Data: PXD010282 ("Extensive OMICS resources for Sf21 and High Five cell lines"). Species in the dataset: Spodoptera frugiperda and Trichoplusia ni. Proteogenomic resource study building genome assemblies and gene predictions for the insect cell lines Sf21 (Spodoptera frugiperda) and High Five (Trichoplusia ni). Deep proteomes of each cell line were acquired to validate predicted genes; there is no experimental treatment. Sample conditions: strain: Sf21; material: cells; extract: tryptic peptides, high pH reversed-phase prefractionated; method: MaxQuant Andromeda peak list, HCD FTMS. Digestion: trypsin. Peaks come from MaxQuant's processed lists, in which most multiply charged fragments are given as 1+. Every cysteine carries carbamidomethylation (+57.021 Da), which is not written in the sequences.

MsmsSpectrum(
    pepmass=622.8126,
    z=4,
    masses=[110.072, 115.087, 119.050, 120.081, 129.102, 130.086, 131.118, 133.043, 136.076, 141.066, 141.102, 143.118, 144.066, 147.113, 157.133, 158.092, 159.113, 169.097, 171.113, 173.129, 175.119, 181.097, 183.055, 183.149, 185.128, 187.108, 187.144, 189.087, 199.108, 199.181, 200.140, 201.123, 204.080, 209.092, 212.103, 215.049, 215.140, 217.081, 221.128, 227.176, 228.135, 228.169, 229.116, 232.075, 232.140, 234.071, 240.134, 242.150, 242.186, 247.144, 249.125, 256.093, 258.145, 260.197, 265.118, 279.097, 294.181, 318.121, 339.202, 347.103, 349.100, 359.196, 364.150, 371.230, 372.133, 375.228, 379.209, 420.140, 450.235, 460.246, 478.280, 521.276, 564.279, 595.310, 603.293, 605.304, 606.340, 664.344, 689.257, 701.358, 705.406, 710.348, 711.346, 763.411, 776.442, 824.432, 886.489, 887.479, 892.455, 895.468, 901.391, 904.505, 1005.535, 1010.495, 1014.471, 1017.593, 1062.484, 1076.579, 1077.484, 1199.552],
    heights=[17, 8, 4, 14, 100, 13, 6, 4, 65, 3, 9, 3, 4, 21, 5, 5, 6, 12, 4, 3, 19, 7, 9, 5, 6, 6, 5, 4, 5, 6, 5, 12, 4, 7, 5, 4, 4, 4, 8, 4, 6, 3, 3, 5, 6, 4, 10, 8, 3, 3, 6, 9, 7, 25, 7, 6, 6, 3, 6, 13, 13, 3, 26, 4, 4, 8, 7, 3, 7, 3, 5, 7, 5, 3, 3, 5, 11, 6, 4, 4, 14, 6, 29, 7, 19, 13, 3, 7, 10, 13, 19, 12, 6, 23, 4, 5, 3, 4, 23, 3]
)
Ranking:
* KETTYYDILGVKPNCTTDELK [near certain]
Mods: only the fixed ones; Calculated monoisotopic mass: 2487.2203 Da; Matched intensity: 35%; Cleavages seen: 11 of 20; Neutral mass: 2487.221 Da; Order not fixed by the main ion series: K1-E2, Y5-D7, G10-V11, P13-T16, T17-E19
Ion assignments: y1-H2O at 129.10; y1-NH3 at 130.09; imm C(cam) at 133.04; imm Y at 136.08; y1 at 147.11; b2-H2O at 240.13; y2-H2O at 242.19; b2 at 258.15; y2 at 260.20; b3 at 359.20; y3-H2O at 371.23; int. PNC at 372.13; b4 at 460.25; b9^2 at 564.28; y10^2 at 603.29; y5 at 605.30; int. PNCTTD at 689.26; b7 at 901.39; b8 at 1014.47; y9 at 1077.48